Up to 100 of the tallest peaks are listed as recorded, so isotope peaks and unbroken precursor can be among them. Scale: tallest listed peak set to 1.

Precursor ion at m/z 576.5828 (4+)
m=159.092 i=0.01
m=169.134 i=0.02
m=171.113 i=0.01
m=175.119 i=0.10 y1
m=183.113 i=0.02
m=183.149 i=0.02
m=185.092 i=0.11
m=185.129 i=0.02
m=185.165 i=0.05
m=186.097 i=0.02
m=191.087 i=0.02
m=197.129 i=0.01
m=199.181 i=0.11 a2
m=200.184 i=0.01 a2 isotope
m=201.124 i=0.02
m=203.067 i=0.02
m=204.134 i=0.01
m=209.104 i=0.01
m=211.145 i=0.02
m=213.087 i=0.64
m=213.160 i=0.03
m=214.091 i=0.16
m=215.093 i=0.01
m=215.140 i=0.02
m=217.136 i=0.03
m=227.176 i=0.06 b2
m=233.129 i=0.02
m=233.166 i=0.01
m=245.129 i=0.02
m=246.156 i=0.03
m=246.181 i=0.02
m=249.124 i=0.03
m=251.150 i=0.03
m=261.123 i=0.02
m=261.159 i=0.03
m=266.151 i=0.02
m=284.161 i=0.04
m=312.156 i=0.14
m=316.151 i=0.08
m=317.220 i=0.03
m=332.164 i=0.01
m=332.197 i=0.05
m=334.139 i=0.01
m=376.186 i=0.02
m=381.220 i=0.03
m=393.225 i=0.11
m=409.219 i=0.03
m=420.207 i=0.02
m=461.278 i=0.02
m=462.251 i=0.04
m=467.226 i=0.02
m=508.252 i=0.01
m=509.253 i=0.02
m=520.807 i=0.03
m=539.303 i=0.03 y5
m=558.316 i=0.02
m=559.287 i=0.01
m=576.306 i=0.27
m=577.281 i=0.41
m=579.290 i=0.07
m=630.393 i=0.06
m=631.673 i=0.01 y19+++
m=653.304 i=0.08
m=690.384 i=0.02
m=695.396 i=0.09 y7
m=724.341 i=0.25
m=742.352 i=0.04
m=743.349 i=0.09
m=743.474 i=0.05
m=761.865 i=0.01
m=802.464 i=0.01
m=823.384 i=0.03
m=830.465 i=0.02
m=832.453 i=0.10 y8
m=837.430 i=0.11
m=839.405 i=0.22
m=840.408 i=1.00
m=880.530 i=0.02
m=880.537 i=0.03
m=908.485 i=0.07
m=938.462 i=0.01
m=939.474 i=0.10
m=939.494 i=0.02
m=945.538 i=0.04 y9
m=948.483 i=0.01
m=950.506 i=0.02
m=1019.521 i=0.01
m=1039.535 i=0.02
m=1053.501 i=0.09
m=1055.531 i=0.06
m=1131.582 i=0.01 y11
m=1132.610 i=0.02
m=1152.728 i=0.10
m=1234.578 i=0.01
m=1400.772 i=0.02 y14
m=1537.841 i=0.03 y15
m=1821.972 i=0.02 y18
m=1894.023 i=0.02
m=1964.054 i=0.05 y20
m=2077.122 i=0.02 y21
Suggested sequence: LLIAAGVQHAVVADIHGVVHAGR
ID confidence: very likely
Lower-ranked matches: none close
Precursor error: -0.1 ppm
Explained intensity: 11%
Cleavages seen: 12 of 22

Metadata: Taxon: Streptomyces rimosus subsp. rimosus. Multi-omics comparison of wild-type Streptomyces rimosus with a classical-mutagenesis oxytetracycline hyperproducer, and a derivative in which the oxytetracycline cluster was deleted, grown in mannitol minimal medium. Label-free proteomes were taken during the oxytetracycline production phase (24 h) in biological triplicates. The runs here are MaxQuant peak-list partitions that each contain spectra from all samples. Sample details: material: cells. Proteolysis was carried out with trypsin. Spectra from Q Exactive HF. The peak lists were processed by MaxQuant, which moves fragments of known charge to their 1+ m/z.